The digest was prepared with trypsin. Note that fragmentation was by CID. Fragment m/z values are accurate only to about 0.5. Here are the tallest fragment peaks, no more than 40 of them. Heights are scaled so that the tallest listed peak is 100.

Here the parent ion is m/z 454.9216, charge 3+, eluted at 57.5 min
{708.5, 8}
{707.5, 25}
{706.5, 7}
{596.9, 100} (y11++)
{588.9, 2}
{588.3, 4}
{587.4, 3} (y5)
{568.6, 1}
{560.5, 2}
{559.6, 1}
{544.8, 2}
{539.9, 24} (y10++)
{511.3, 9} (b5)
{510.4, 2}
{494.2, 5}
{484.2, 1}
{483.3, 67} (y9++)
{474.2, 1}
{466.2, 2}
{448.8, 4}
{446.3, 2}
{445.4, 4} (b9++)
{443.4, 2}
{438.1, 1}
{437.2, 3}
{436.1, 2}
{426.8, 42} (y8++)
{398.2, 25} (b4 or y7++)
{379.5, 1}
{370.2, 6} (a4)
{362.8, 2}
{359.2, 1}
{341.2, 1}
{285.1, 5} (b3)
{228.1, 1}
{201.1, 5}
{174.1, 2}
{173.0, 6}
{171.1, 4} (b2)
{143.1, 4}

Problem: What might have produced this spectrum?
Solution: GLNILGAHIDSPR - very high

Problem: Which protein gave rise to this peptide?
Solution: M18 family aminopeptidase (SAMN02745229_02352, A0A1M5ZKM1, Butyrivibrio fibrisolvens), residues 92 to 104.